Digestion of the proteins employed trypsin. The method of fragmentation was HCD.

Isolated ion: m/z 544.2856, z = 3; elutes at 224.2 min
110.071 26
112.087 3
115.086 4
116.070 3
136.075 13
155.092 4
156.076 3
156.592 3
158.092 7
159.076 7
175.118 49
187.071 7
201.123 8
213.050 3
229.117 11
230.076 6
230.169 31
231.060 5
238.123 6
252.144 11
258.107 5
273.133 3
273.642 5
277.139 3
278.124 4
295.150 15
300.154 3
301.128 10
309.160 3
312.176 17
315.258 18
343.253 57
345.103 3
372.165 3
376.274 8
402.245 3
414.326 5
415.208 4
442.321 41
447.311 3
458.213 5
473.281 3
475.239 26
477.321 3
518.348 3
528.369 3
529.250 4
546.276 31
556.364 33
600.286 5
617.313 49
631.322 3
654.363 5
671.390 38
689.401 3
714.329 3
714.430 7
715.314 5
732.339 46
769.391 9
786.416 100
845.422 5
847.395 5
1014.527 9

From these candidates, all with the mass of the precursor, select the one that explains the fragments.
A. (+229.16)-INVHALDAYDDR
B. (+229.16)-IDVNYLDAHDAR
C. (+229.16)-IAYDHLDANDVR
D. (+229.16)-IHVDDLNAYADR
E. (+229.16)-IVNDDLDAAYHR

Option E. Series b and y, matched ions: 3 for A, 3 for B, 2 for C, 2 for D and 17 for E.

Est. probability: 0.99
Peak assignments: 110.07 -> H immonium, 112.09 -> R-NH3 immonium, 136.08 -> Y immonium, 156.59 -> y2^2+, 158.09 -> y1-NH3, 159.08 -> int(DA-CO), 175.12 -> y1, 187.07 -> int(DA), 201.12 -> int(DL-CO), 229.12 -> int(DL), 230.08 -> int(ND), 230.17 -> whole tag, 231.06 -> int(DD), 238.12 -> y3^2+, 258.11 -> int(DAA), 273.13 -> int(YH-CO), 273.64 -> y4^2+, 295.15 -> y2-NH3, 300.15 -> int(LDA), 301.13 -> int(YH), 309.16 -> y5^2+, 312.18 -> y2, 315.26 -> a1, 343.25 -> b1, 345.10 -> int(NDD), 372.17 -> int(AYH), 414.33 -> a2, 442.32 -> b2, 458.21 -> y3-NH3, 475.24 -> y3, 528.37 -> a3, 529.25 -> y4-NH3, 546.28 -> y4, 556.36 -> b3, 600.29 -> y5-NH3, 617.31 -> y5, 654.36 -> b4-NH3, 671.39 -> b4, 714.33 -> y6-H2O, 715.31 -> y6-NH3, 732.34 -> y6, 769.39 -> b5-NH3, 786.42 -> b5, 845.42 -> y7, 1014.53 -> b7